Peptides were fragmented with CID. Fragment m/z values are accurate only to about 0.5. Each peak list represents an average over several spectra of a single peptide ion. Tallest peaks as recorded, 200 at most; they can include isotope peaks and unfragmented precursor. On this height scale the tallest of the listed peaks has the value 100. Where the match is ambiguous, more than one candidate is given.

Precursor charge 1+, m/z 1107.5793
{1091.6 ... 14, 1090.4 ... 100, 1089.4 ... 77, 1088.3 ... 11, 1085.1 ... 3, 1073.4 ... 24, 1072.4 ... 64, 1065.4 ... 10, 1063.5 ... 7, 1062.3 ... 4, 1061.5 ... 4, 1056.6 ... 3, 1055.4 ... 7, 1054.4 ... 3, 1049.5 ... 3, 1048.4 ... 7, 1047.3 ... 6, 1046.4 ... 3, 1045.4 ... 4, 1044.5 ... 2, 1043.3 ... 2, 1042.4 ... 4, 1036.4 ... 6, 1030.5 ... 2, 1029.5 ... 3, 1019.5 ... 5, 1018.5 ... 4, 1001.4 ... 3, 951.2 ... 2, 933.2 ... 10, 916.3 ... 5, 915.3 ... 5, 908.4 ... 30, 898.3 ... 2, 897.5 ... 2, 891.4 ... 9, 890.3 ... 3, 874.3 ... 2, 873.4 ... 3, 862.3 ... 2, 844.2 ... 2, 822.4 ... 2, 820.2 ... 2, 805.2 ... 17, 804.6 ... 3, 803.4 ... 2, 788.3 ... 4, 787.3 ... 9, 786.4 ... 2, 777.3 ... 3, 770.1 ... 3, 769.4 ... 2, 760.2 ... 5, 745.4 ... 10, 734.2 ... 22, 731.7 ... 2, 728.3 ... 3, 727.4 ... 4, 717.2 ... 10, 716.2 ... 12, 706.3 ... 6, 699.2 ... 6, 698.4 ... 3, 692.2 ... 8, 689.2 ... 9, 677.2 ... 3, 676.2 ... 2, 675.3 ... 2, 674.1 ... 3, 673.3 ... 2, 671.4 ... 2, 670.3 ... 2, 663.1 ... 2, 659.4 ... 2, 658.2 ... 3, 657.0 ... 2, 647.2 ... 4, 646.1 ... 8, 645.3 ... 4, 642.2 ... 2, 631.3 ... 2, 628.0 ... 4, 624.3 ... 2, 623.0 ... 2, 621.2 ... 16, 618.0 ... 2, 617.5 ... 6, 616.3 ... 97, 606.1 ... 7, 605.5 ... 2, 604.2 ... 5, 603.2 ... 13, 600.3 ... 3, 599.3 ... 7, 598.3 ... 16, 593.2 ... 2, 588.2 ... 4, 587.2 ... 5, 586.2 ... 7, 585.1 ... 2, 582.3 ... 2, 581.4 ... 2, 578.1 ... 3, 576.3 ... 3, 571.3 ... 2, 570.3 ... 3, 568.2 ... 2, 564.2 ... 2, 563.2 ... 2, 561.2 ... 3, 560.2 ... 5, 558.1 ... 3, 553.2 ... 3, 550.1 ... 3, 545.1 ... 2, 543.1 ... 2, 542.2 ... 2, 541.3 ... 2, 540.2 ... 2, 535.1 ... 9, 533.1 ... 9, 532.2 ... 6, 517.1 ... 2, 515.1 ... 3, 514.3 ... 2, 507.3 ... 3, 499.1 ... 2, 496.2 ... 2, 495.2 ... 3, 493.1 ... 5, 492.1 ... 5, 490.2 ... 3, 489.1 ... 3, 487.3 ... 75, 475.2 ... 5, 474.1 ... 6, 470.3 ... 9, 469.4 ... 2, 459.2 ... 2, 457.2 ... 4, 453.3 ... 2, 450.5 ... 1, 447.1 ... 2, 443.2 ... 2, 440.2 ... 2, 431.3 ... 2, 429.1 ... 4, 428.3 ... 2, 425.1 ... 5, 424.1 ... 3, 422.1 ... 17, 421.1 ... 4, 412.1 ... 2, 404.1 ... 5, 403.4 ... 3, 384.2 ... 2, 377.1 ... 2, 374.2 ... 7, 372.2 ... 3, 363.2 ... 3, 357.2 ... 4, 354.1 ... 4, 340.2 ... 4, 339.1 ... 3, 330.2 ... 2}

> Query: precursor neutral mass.
1106.572 Da, which is the difference m/z − 1.00728 multiplied by 1.

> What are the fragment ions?
487.3 (y4), 616.3 (y5), 745.4 (y6), 908.4 (y7), 621.2 (b5), 734.2 (b6), 805.2 (b7), 598.3 (y5-H2O), 891.4 (y7-NH3), 603.2 (b5-H2O), 716.2 (b6-H2O), 787.3 (b7-H2O), 1089.4 (precursor-H2O), 1090.4 (precursor-NH3), 599.3 (y5-H2O isotope), 604.2 (b5-H2O isotope), 788.3 (b7-H2O isotope)

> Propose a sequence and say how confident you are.
AQYEEIAKR
How sure: 0.98